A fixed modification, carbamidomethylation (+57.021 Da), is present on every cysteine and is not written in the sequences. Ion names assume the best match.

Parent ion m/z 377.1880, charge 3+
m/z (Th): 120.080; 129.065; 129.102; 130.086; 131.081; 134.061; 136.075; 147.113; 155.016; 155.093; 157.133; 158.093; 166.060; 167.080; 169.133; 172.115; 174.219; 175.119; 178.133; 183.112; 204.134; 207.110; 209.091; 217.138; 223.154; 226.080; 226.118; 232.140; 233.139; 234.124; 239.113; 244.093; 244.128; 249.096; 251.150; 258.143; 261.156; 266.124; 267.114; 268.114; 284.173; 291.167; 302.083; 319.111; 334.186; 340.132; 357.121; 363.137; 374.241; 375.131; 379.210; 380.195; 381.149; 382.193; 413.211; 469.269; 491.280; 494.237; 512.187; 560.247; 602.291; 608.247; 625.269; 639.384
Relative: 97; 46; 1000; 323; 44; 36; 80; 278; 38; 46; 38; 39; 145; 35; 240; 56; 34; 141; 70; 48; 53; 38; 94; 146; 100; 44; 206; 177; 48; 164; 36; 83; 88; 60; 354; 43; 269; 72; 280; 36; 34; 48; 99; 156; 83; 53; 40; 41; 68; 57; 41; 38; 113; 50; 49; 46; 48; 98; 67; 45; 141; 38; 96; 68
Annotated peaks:
- 147.113: y1 +K
- 261.156: y2 +N
- 131.081: y2++
- 374.241: y3 +I
- 382.193: b3 +MLH
- 625.269: b5 +QD
- 129.102: y1-H2O
- 130.086: y1-NH3
- 244.128: y2-NH3
- 602.291: y5-H2O
- 608.247: b5-NH3
- 217.138: a2
- 375.131: internal QDM
- 379.210: internal LHQ
- 381.149: internal HQD
- 494.237: internal LHQD
Sequence: MLHQDMINK [0.98]
Modifications: none
Share of listed intensity explained: 42%
Bond coverage: 5 of 8
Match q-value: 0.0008
Protein's organism: Proteus mirabilis
Precursor neutral mass: 1128.542 Da
Order not shown by the fragments: M1-H3, Q4-D5

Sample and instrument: Species in the dataset: Candida albicans and Proteus mirabilis HI4320. Experimental condition: strain: HI4320; medium: KBM cell culture medium; treatment: none (unconditioned medium); time: 5 h. Enzyme: trypsin. MS/MS acquired on Q Exactive HF.